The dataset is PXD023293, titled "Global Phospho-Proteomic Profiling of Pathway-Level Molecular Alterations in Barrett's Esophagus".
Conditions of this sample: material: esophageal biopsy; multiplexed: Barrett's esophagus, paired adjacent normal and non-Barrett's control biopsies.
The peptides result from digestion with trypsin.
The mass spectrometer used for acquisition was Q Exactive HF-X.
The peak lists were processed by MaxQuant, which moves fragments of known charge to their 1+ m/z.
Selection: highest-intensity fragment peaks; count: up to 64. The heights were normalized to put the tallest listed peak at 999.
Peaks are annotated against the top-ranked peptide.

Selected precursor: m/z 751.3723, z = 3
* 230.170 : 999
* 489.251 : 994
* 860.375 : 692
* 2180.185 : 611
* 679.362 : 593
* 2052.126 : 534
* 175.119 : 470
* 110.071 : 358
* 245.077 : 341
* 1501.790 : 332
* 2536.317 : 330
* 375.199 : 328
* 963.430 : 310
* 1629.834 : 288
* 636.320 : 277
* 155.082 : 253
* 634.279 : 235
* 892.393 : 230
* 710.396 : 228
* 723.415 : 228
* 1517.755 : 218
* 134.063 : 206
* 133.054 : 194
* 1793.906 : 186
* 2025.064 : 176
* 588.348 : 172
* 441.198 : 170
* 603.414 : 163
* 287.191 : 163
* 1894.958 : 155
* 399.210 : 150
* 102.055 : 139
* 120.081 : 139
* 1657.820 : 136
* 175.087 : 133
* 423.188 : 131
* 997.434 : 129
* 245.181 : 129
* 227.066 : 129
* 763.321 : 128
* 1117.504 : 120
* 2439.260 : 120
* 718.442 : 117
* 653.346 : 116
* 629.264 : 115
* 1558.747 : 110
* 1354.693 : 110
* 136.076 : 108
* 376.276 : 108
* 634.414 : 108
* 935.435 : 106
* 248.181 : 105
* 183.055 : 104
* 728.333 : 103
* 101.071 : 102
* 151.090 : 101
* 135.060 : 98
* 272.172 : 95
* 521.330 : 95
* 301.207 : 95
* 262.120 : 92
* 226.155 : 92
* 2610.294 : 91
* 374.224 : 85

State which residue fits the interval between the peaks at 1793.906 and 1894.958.
Subtraction gives 101.052, which matches the residue mass of threonine (T) (101.048).

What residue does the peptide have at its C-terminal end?
Arginine, symbol R.

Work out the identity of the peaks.
175.12  y1
375.20  y3
634.28  y6
763.32  y7
860.38  y8
997.43  y9
1354.69  y10
1517.76  y11
1793.91  y13
1894.96  y14
245.08  b2
227.07  b2-H2O
441.20  b4-H2O
102.06  a1
634.41  int. LYK[+229.1629]
110.07  imm(H)
136.08  imm(Y)
230.17  intact tag

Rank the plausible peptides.
EDITYLYK[+229.1629]HPEGSDAER (99%)

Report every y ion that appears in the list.
y1, y3, y6, y7, y8, y9, y10, y11, y13 and y14.

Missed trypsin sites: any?
The count is 1, after K8.

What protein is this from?
Protein-glutamine gamma-glutamyltransferase K (TGM1, P22735), residues 538 to 554.

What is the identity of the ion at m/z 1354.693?
The m/z 1354.693 peak is y10, meaning the last 10 residues (KHPEGSDAER), charge 1+.